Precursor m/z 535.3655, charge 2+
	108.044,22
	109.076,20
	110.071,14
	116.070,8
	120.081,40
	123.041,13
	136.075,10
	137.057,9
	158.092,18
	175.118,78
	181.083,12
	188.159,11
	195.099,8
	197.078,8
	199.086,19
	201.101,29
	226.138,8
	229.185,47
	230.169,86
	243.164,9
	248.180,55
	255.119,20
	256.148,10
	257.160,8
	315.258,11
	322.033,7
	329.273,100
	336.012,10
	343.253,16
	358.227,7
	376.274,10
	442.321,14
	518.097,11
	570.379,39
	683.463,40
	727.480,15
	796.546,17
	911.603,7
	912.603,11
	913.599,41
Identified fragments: 158.092 y1-NH3+; 175.118 y1+; 230.169 cleaved tag; 257.160 y2-NH3+; 315.258 a1+; 343.253 b1+; 442.321 b2+; 570.379 b3+; 683.463 b4+; 727.480 y6+; 796.546 b5+
ID: (+229.16)-LVQLLVR
Match probability: 99%
Modifications: a TMT 6/10/11-plex tag on the N-terminus; Elemental formula: C47[13C]4H93N12[15N]O11; Monoisotopic mass: 1068.7222 Da; Precursor mass error: -5.4 ppm; Precursor neutral mass: 1068.716 Da

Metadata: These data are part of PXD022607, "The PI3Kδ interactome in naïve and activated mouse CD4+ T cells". Species: Mus musculus. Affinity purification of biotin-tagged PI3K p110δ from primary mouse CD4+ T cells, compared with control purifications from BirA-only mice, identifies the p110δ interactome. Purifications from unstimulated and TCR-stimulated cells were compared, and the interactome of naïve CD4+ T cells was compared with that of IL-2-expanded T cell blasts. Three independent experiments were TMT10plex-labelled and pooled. Conditions of this sample: material: CD4+ T cell blasts; extract: streptavidin affinity purification; mixed: p110δ-AviTag vs control pull-down, unstimulated vs TCR-stimulated. Protease used: trypsin. Spectra from Q Exactive Plus, fragmentation method HCD.